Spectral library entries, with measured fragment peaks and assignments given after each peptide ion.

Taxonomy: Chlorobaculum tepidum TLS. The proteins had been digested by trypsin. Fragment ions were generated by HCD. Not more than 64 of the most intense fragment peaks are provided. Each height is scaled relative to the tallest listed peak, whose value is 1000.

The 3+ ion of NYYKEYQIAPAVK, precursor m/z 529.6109
191.081 (58)
197.128 (54)
207.639 (96) y4++
228.170 (52) y2-H2O
233.092 (189)
240.134 (151) internal APA
246.181 (225) y2
250.118 (651) a2
262.119 (76)
268.166 (198) internal PAV
278.113 (104) b2
292.129 (47) internal YQ
292.166 (140) internal YK
299.139 (49)
311.208 (74)
317.218 (108) y3
337.118 (48)
339.203 (78) internal APAV
360.198 (47)
403.162 (59) internal EYQ-H2O
407.124 (71)
414.271 (1000) y4
421.172 (45) internal EYQ
421.208 (104) internal YKE
422.680 (41) b6-NH3++
441.176 (58) b3
452.287 (45)
467.298 (63)
485.308 (560) y5
497.782 (70)
523.263 (124)
524.265 (210)
532.241 (44)
535.219 (59)
549.266 (60) internal KEYQ
552.246 (51) b4-NH3
565.317 (46) y10-NH3++
573.830 (158) y10++
584.271 (74) internal YYKE
598.392 (414) y6
622.251 (82)
636.346 (49)
637.349 (91)
638.351 (116)
655.361 (126) y11++
664.263 (62)
681.289 (63) b5-NH3
698.315 (52) b5
709.425 (130) y7-NH3
712.330 (61)
726.450 (90) y7
751.392 (157)
752.395 (194)
785.313 (44)
799.413 (66)
844.351 (42) b6-NH3
861.379 (67) b6
889.514 (186) y8
896.451 (53)
898.460 (41)
899.462 (146)
989.435 (69) b7
1001.536 (49) y9-NH3
1018.556 (247) y9
Confidence: almost certain, 99%

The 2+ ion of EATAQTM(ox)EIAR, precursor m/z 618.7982
183.076 (269) b2-H2O
197.113 (127)
201.087 (278) b2
246.156 (288) y2
272.195 (158)
284.124 (623) b3-H2O
309.156 (296) y5-H2O++
312.954 (192)
327.167 (197)
337.150 (201)
360.119 (222)
423.710 (335) y7-H2O++
571.322 (248) y5-CH4SO
635.319 (180) y5
647.359 (165)
669.459 (188)
669.622 (188)
672.367 (900) y6-CH4SO
736.365 (1000) y6
800.427 (522) y7-CH4SO
806.366 (317)
847.398 (209) y7-NH3
864.422 (767) y7
871.461 (432) y8-CH4SO
935.462 (471) y8
1000.202 (319)
1000.317 (313)
1233.475 (201)
Confidence: almost certain, 99%

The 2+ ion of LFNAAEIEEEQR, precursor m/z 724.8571
186.087 (209) internal NA
186.123 (55)
197.128 (76)
198.087 (62)
199.144 (94)
201.087 (54) internal AE
204.439 (48)
214.119 (64)
220.108 (73)
233.164 (682) a2
240.097 (72)
243.133 (63) internal EI
245.093 (58)
257.124 (237) internal NAA
261.159 (296) b2
262.118 (183) internal FN
262.592 (57)
272.123 (53) internal AAE
284.124 (190)
286.152 (76) y2-NH3
286.187 (111)
303.177 (269) y2
322.187 (81)
333.155 (191) internal FNA
339.240 (92)
359.172 (95)
375.202 (338) b3
387.167 (68)
401.219 (75)
404.193 (64) internal FNAA
414.236 (53)
418.246 (67)
432.220 (162) y3
453.318 (62)
496.257 (59)
496.324 (349)
501.219 (62) internal EIEE
503.388 (55)
513.351 (169)
527.261 (56)
543.253 (56) y4-H2O
561.263 (199) y4
590.159 (57)
672.294 (93) y5-H2O
690.305 (427) y5
692.893 (96)
697.419 (64)
708.478 (182)
715.879 (62)
803.390 (586) y6
914.417 (185) y7-H2O
932.431 (677) y7
954.820 (64)
1002.595 (59)
1003.468 (1000) y8
1053.515 (131)
1074.506 (444) y9
1171.521 (109) y10-NH3
1188.547 (579) y10
Confidence: almost certain, 99%

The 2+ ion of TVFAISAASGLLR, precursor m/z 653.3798
191.117 (117) internal FA-CO
197.128 (35)
199.180 (31)
201.114 (39)
201.123 (401) b2
215.138 (178)
217.020 (32)
219.112 (154) internal FA
219.484 (34)
243.133 (115)
245.127 (35)
247.144 (29) internal VF
273.313 (31)
303.171 (42)
330.181 (42) b3-H2O
335.191 (61)
338.534 (35)
348.191 (234) b3
419.228 (177) b4
446.556 (34)
458.308 (71) y4
482.264 (52)
545.340 (105) y5
589.306 (42)
600.339 (35)
616.377 (190) y6
687.413 (283) y7
696.084 (35)
774.365 (63)
774.445 (1000) y8
861.470 (137)
887.529 (439) y9
958.461 (50)
958.567 (357) y10
1002.290 (40)
1087.614 (40) y11-H2O
1105.633 (562) y11
1124.094 (37)
Confidence: almost certain, 99%